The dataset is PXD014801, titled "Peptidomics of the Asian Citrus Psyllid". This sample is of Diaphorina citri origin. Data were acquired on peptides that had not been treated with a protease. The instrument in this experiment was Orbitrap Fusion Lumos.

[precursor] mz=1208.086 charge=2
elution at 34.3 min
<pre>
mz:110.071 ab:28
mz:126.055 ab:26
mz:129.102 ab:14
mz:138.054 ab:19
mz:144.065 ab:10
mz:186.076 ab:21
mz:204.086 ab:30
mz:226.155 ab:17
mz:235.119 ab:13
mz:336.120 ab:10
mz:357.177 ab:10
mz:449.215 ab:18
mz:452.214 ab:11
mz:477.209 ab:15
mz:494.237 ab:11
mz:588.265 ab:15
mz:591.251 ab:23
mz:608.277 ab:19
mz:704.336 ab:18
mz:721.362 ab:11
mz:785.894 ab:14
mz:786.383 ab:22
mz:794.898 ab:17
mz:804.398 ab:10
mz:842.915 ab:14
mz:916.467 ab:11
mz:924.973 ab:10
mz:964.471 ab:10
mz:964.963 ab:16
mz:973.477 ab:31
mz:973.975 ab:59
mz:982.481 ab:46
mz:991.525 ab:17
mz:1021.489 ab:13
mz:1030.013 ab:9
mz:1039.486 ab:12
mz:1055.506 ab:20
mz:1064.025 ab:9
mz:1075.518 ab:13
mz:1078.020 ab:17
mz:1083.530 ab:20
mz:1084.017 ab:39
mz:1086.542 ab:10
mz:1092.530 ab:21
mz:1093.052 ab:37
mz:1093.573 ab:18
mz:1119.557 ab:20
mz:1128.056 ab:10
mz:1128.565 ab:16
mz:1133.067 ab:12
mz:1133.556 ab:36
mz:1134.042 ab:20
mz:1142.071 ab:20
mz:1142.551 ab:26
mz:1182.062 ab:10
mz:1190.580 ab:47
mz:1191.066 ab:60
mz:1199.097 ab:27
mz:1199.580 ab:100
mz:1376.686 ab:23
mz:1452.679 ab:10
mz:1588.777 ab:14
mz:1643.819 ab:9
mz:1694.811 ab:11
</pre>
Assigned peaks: 452.214 y4 | 1039.486 y9 | 1452.679 y13 | 1694.811 y15 | 1030.013 y18++ | 1086.542 y19++ | 357.177 b3 | 494.237 b4 | 608.277 b5 | 721.362 b6 | 1376.686 b12 | 1588.777 b14 | 794.898 b14++ | 924.973 b16++ | 982.481 b17++ | 1064.025 b18++ | 1092.530 b19++ | 1142.071 b20++ | 1021.489 y18-NH3++ | 1078.020 y19-NH3++ | 477.209 b4-NH3 | 591.251 b5-NH3 | 704.336 b6-NH3 | 785.894 b14-H2O++ | 786.383 b14-NH3++ | 842.915 b15-NH3++ | 916.467 b16-NH3++ | 973.477 b17-H2O++ | 973.975 b17-NH3++ | 1055.506 b18-NH3++ | 1083.530 b19-H2O++ | 1084.017 b19-NH3++ | 1133.067 b20-H2O++ | 1133.556 b20-NH3++ | 1199.097 prec-H2O++ | 1199.580 prec-NH3++ | 336.120 int(DYG) | 588.265 int(PDIFD) | 110.071 imm. H
Suggested sequence: QDLHNINKARGEPDIFDYGVN
Conf.: high
Formula: C105H159N31O35 | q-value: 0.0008 | Protein: Uncharacterized protein LOC103508016 (LOC103508016, A0A1S3CZ45) | Order taken from the database: Q1-D2, N7-K8, A9-E12, P13-D14, I15-F16